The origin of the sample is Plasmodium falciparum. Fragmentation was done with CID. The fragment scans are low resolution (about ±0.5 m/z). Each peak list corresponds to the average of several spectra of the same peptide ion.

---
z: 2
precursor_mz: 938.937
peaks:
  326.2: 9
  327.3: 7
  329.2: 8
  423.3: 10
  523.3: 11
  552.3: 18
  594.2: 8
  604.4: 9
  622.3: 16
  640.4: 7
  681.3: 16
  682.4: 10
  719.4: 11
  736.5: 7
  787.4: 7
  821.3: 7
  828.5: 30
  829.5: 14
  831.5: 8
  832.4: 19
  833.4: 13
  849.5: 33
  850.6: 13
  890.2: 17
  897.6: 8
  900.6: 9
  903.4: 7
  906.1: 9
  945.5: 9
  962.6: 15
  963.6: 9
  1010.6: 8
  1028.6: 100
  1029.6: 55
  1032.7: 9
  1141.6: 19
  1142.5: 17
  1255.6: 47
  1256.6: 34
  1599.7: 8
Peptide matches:
* MFEDVNILSFEEFEK | 0.99
Chemical formula: C86H125N17O28S
Explained intensity: 83%
Backbone bonds with an ion: 9 of 14
Matched peaks: 423.3 is y3+, 552.3 is y4+, 681.3 is y5+, 828.5 is y6+, 1028.6 is y8+, 1141.6 is y9+, 1255.6 is y10+, 523.3 is b4+, 622.3 is b5+, 736.5 is b6+, 849.5 is b7+, 962.6 is b8+, 897.6 is y7-H2O+, 1010.6 is y8-H2O+, 604.4 is b5-H2O+, 719.4 is b6-NH3+, 831.5 is b7-H2O+, 832.4 is b7-NH3+, 945.5 is b8-NH3+, 821.3 is a7+, 829.5 is y6+ iso1, 833.4 is b7-NH3+ iso1, 850.6 is b7+ iso1, 963.6 is b8+ iso1, 1029.6 is y8+ iso1, 1142.5 is y9+ iso1, 1256.6 is y10+ iso1